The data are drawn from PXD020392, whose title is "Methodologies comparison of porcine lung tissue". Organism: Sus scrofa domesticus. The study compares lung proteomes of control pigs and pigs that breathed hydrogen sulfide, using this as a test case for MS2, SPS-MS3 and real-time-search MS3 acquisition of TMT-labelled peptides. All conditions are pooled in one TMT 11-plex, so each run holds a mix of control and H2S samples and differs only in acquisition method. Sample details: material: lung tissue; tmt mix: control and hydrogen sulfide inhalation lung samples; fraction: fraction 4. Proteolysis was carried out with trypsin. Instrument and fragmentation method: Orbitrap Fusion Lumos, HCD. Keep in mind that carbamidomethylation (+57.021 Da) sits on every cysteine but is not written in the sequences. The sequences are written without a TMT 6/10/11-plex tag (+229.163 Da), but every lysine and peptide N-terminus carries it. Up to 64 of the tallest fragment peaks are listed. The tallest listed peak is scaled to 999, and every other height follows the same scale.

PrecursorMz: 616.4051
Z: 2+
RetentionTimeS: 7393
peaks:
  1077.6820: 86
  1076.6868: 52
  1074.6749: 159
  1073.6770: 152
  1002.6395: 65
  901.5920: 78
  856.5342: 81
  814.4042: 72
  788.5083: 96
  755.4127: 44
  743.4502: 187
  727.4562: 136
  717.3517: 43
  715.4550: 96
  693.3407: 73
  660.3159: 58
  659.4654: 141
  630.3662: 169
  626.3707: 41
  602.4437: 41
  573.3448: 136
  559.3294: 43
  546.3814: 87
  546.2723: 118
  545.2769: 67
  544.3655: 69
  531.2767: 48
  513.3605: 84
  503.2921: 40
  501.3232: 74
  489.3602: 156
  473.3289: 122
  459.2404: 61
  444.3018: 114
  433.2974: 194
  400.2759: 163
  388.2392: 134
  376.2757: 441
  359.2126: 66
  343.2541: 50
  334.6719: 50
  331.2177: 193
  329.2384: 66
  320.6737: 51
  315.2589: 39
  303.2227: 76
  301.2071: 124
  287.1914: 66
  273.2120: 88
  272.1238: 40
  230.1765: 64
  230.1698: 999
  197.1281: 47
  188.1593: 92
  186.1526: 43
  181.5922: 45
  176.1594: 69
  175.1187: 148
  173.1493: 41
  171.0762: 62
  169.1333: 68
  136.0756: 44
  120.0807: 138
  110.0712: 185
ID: TLEGLLK
Assignment confidence: near certain
Could also be: n/a
PTMs: only the fixed ones
Chemical formula: C51[13C]8H104N10[15N]2O15
Theoretical neutral mass: 1230.7953 Da
Measured neutral mass: 1230.796 Da
Ions assigned: y1 = 376.2757 | y2 = 489.3602 | y3 = 602.4437 | y4 = 659.4654 | y5 = 788.5083 | y6 = 901.5920 | b1 = 331.2177 | b2 = 444.3018 | b3 = 573.3448 | b4 = 630.3662 | b5 = 743.4502 | b6 = 856.5342 | a1 = 303.2227 | a5 = 715.4550 | tag ion = 230.1698